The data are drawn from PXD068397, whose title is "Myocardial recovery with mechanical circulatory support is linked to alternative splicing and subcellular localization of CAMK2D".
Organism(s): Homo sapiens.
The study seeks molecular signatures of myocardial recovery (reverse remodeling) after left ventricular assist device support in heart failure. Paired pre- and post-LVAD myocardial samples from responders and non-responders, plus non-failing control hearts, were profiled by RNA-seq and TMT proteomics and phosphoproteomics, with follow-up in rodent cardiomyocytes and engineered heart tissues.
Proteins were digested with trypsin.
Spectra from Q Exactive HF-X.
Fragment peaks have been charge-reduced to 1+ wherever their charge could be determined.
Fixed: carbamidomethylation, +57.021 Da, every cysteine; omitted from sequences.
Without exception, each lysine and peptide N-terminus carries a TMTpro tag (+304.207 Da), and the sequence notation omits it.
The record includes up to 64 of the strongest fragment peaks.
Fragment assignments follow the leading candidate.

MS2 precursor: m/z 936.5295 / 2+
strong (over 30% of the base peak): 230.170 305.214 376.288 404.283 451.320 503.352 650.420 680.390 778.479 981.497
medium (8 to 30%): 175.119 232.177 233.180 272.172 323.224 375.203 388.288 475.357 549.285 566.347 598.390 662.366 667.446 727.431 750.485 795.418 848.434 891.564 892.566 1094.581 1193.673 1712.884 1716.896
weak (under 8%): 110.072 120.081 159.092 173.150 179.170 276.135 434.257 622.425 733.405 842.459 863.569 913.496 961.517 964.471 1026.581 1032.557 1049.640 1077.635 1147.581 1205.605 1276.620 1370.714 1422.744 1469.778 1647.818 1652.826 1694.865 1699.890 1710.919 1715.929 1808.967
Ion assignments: 120.081 -> immonium F; 159.092 -> immonium W; 276.135 -> FQ internal; 305.214 -> cleaved tag; 375.203 -> VFQ internal; 376.288 -> a1; 404.283 -> b1; 451.320 -> y1; 475.357 -> a2; 503.352 -> b2; 566.347 -> y2; 622.425 -> a3; 650.420 -> b3; 680.390 -> y3; 750.485 -> a4; 778.479 -> b4; 795.418 -> y4; 863.569 -> a5; 891.564 -> b5; 964.471 -> y5-NH3; 981.497 -> y5; 1077.635 -> b6; 1094.581 -> y6; 1205.605 -> y7-NH3
Candidates:
1. VVFQIWDNDK	almost certain
Mods: only the fixed ones; Theoretical neutral mass: 1871.0438 Da; Bond coverage: 9 of 9; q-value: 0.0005; From protein: Dysferlin (DYSF, O75923); Taxon: Homo sapiens; Neutral mass: 1871.044 Da; Order not shown by the fragments: none